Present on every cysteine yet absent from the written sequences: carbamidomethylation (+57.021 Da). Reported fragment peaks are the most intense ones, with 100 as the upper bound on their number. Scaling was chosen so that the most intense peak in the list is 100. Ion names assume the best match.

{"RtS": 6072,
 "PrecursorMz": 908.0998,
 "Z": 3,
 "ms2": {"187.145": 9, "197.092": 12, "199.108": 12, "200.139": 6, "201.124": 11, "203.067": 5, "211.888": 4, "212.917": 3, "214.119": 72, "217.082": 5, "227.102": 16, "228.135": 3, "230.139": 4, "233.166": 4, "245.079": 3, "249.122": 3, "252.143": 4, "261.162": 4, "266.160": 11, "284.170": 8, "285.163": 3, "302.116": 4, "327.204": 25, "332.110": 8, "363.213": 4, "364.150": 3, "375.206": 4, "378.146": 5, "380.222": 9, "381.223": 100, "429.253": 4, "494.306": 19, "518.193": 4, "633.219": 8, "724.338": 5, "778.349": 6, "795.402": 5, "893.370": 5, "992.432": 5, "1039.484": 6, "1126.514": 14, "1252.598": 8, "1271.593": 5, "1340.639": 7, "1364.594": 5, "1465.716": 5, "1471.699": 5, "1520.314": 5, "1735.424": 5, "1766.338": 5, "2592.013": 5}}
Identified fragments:
284.170,y2
381.223,y3
494.306,y4
1039.484,y8
1126.514,y9
1340.639,y11
1471.699,y12
214.119,b2
327.204,b3
266.160,y2-H2O
363.213,y3-H2O
197.092,b2-NH3
199.108,int PE-CO
200.139,int NL-CO
201.124,int IS
203.067,int SD
217.082,int TD
227.102,int PE
228.135,int NL
233.166,int LF-CO
245.079,int DE
249.122,int FT
252.143,int DK(+8)
261.162,int LF
302.116,int WD
332.110,int SDE
364.150,int FTD
518.193,int SDEW
What it could be:
1) VNLFTDFDK(+8)YMTISDEWDIPEK(+8) 0.90
Calculated monoisotopic mass: 2721.2855 Da; Mass error: -2.9 ppm; Share of listed intensity explained: 76%; Bonds covered: 9 of 21; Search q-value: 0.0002; Species: Homo sapiens; Order not fixed by the main ion series: V1-N2, F4-Y10, T12-I13, D15-D18, E21-K22

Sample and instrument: In terms of species, the sample is from Homo sapiens. Experimental condition: strain: HEK293; material: cells; extract: streptavidin pulldown; silac mix: light naive cells vs heavy SBP-tagged eIF4A1-expressing cells. Digestion protease: trypsin. These spectra were measured on Q Exactive.